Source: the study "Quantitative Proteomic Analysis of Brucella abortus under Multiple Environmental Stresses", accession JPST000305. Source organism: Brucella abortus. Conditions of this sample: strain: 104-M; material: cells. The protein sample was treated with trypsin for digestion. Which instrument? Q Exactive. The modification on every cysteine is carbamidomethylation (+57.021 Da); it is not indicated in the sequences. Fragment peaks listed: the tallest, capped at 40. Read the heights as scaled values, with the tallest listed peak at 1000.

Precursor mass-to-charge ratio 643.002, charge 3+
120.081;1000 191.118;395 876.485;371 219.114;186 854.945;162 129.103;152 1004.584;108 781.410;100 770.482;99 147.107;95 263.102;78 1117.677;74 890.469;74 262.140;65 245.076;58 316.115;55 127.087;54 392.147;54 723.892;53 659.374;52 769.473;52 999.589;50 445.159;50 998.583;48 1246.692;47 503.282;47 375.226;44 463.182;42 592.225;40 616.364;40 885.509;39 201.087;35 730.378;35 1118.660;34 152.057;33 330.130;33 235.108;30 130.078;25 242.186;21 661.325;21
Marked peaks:
262.140,y2 +DK
375.226,y3 +L
503.282,y4 +Q
616.364,y5 +L
876.485,y7 +PY
1004.584,y8 +K
1117.677,y9 +L
1246.692,y10 +E
659.374,y11 2+ +A
723.892,y12 2+ +E
781.410,y13 2+ +D
854.945,y14 2+ +F
890.469,y15 2+ +A
219.114,b2 +FA
129.103,y1-H2O
191.118,a2
201.087,int. EA
235.108,int. FD-CO
242.186,int. LK
245.076,int. DE
263.102,int. FD
316.115,int. DEA
330.130,int. EAE
392.147,int. FDE
445.159,int. DEAE
463.182,int. AFDE
730.378,int. PYLQLD
120.081,imm(F)
Peptide: FAFDEAELKPYLQLDK - 99%
Modified residues: none
Elemental formula: C91H135N19O27
Monoisotopic mass: 1925.9775 Da
Explained intensity: 85%
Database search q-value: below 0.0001
Protein match: Dcp, peptidyl-dipeptidase Dcp (dcp, Q578Z9)
Residues: 352-367
Taxon: Brucella abortus
Order not shown by the fragments: P10-Y11, D15-K16